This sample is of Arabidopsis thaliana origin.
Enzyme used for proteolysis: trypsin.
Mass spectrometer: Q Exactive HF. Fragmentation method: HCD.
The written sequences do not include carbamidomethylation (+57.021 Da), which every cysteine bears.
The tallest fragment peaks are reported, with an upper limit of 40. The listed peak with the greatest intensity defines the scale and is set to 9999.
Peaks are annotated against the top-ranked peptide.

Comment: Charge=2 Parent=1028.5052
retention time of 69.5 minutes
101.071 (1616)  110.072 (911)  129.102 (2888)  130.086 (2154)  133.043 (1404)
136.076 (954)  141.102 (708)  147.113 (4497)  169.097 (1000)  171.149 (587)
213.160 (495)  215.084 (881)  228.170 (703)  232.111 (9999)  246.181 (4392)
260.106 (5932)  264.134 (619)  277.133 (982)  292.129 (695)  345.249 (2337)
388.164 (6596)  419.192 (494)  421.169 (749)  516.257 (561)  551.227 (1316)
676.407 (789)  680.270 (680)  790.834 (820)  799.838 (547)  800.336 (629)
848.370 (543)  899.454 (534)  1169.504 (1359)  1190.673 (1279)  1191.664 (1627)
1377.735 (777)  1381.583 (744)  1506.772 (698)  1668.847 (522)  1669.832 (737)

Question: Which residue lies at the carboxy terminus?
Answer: Lysine, symbol K.

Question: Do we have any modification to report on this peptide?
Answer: No modifications to list.

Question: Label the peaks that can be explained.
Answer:
147.11: y1
246.18: y2
345.25: y3
676.41: y6
1190.67: y10
1668.85: y14
260.11: b2
388.16: b3
551.23: b4
680.27: b5
1169.50: b9
799.84: b13^2
129.10: y1-H2O
130.09: y1-NH3
228.17: y2-H2O
790.83: b13-H2O^2
133.04: a1
232.11: a2
213.16: int. IV
264.13: int. QY-CO
292.13: int. QY
421.17: int. QYE
516.26: int. DFRP
101.07: Imm-Q
136.08: Imm-Y
800.34: b13^2+i

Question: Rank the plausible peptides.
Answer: CVQYEADFRPNMSIVVK, 0.99

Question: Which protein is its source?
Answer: Probable receptor-like protein kinase At2g47060 (At2g47060, O80719), residues 331 to 347 (shared; other genes: 3).

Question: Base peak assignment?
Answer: You are looking at a2 at m/z 232.111, which corresponds to the first 2 residues (CV), charge 1+, minus CO.

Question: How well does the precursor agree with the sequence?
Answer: From the calculated m/z, 1028.5032, an error of +2.0 ppm follows.